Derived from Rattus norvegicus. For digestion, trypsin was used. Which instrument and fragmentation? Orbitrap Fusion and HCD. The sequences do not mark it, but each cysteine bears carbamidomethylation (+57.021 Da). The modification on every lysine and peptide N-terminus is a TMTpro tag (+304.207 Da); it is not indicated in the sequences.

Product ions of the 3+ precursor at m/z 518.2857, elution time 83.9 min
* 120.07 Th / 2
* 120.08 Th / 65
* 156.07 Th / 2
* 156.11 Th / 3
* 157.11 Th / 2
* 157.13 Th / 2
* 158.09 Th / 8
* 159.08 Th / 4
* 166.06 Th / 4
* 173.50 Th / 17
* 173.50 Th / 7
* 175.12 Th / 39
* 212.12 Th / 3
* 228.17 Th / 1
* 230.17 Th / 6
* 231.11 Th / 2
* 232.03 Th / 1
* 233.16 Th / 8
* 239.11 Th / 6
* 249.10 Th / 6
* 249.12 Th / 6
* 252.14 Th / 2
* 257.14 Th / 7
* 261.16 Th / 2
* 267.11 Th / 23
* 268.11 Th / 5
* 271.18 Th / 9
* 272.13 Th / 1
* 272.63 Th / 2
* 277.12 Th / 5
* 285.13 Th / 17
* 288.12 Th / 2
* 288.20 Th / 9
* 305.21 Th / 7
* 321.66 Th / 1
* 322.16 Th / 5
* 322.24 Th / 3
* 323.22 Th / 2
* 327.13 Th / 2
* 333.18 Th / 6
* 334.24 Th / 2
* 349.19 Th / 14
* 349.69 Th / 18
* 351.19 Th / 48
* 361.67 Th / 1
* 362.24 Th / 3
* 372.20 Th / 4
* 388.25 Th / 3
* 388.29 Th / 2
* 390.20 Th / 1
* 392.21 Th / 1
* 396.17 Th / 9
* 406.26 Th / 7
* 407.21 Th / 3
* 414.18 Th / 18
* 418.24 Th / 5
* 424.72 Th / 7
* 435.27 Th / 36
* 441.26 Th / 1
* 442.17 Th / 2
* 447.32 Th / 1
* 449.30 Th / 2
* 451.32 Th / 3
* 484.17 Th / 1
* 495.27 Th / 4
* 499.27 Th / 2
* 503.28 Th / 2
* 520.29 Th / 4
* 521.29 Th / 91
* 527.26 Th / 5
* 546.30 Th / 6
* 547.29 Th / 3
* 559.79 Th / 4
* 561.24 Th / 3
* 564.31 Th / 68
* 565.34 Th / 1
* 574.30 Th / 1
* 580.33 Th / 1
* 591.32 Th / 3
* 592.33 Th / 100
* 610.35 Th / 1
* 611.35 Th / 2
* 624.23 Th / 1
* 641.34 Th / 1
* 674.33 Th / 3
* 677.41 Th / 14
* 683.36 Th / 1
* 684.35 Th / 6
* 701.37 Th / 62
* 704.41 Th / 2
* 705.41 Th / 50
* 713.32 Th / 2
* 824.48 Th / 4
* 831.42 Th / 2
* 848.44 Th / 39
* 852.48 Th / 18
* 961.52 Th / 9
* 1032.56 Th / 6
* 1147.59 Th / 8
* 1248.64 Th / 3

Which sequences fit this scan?
TDALFHEFLR (very strong, 99%)

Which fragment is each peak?
175.12 (y1) | 288.20 (y2) | 435.27 (y3) | 564.31 (y4) | 701.37 (y5) | 351.19 (y5^2+) | 848.44 (y6) | 424.72 (y6^2+) | 961.52 (y7) | 1032.56 (y8) | 1147.59 (y9) | 574.30 (y9^2+) | 406.26 (b1) | 521.29 (b2) | 592.33 (b3) | 705.41 (b4) | 852.48 (b5) | 495.27 (b6^2+) | 559.79 (b7^2+) | 157.11 (y1-H2O) | 158.09 (y1-NH3) | 271.18 (y2-NH3) | 418.24 (y3-NH3) | 546.30 (y4-H2O) | 547.29 (y4-NH3) | 683.36 (y5-H2O) | 684.35 (y5-NH3) | 831.42 (y6-NH3) | 503.28 (b2-H2O) | 677.41 (a4) | 824.48 (a5) | 233.16 (internal LF-CO) | 239.11 (internal HE-CO) | 249.10 (internal HE-H2O) | 249.12 (internal EF-CO) | 257.14 (internal FH-CO) | 261.16 (internal LF) | 267.11 (internal HE) | 277.12 (internal EF) | 285.13 (internal FH) | 390.20 (internal EFL) | 396.17 (internal FHE-H2O) | 414.18 (internal FHE) | 527.26 (internal LFHE) | 561.24 (internal FHEF) | 120.08 (imm F) | 305.21 (intact tag)

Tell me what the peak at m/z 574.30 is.
The ion y9^2+ accounts for m/z 574.30: the last 9 residues (DALFHEFLR), charge 2+.

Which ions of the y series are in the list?
y1, y2, y3, y4, y5, y6, y7, y8 and y9.

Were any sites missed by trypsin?
Zero.